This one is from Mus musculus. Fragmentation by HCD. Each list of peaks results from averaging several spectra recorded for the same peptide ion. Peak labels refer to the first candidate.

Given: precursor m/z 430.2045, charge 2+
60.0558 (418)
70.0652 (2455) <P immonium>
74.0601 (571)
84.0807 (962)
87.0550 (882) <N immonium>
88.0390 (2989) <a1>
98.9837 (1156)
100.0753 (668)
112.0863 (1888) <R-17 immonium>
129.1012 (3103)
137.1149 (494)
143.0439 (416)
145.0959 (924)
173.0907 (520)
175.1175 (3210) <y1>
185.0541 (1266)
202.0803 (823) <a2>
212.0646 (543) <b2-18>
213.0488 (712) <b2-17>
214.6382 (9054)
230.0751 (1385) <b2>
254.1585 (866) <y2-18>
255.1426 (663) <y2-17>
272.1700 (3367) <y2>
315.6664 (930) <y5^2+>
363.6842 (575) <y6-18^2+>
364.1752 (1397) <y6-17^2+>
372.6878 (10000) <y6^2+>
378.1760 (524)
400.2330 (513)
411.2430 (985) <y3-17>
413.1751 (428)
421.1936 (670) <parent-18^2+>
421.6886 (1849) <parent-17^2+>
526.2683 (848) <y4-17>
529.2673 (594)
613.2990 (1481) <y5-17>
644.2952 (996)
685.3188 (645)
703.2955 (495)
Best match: DNSDRPR (99%)
PTMs: none
Formula: C32H54N14O14
Share of listed intensity explained: 62%
Protein's organism: Mus musculus